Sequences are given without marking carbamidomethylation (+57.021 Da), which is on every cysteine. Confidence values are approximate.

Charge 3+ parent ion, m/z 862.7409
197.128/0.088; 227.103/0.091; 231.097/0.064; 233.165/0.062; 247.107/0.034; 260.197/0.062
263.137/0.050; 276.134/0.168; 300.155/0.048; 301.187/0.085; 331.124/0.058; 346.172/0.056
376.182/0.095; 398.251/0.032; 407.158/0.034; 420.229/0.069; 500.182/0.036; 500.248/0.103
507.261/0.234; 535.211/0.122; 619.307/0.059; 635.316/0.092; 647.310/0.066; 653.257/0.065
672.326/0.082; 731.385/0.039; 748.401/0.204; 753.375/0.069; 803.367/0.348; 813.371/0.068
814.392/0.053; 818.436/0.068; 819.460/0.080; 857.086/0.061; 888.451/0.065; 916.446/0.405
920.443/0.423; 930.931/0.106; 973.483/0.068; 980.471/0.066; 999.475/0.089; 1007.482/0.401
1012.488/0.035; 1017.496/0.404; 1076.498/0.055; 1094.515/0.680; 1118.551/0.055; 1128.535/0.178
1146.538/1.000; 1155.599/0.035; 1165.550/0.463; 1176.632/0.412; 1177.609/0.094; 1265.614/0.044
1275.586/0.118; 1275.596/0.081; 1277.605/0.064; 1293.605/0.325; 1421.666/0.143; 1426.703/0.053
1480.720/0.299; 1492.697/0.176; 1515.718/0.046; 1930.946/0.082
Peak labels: int(TE) 231.097; y2+ 260.197; int(FQ) 276.134; b3+ 398.251; y3+ 420.229; b9-H2O++ 500.248; y4+ 507.261; y5+ 635.316; b11++ 647.310; b6+ 672.326; y6+ 748.401; b7+ 803.367; a8+ 888.451; b8+ 916.446; y8+ 920.443; b9-H2O+ 999.475; y9+ 1007.482; b9+ 1017.496; y10-H2O+ 1076.498; y10+ 1094.515; a10+ 1118.551; b10-H2O+ 1128.535; b10+ 1146.538; y11+ 1165.550; a11+ 1265.614; b11-H2O+ 1275.596; b11+ 1293.605; b12+ 1421.666; b13+ 1492.697
Candidate sequences:
  RLQCGGMLTEFQASSGDLQSCLK 0.99
Elemental formula: C106H176N32O37S3
Calculated mass: 2585.2036 Da
Intensity explained: 69%
Backbone bonds with an ion: 16 of 22
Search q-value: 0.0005
Observed mass: 2585.201 Da
Order taken from the database: R1-Q3, C4-G6, G16-D17, L22-K23

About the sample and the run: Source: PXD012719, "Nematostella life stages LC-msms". The origin of the sample is Nematostella vectensis. The enzyme used for digestion was trypsin. The instrument used was Q Exactive. Processing: isotope clusters collapsed and converted to charge 1; other peaks left as measured.